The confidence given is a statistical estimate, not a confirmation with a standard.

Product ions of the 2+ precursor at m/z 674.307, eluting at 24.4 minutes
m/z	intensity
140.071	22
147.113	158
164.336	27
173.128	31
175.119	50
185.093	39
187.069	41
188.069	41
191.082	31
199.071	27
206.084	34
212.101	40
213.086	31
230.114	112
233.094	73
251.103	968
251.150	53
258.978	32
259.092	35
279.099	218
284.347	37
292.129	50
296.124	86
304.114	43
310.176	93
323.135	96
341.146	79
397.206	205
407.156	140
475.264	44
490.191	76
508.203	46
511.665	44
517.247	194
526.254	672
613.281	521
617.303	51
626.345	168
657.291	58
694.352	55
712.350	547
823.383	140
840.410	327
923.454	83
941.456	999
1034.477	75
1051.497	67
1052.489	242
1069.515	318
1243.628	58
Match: DYQTQVSESYK
Confidence: near certain
Chemical formula: C58H86N14O23
Calculated mass: 1346.5990 Da
Share of listed intensity explained: 79%
Cleavages seen: 9 of 10
Order not shown by the fragments: D1-Y2
Assignments: {"y1": 147.113, "internal QT-H2O": 212.101, "internal QT": 230.114, "a2": 251.103, "b2": 279.099, "internal YQ": 292.129, "internal SES": 304.114, "y2": 310.176, "y3": 397.206, "b3": 407.156, "b4-H2O": 490.191, "b4": 508.203, "y4": 526.254, "y5": 613.281, "y6": 712.350, "y7-NH3": 823.383, "y7": 840.410, "y8-H2O": 923.454, "y8": 941.456, "y9-H2O": 1051.497, "y9-NH3": 1052.489, "y9": 1069.515}

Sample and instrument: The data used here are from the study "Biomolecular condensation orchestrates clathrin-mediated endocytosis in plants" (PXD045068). Species: Arabidopsis thaliana. Experimental condition: strain: PSB-D; material: cell suspension culture. Proteins were proteolysed with trypsin. Instrument used: Q Exactive.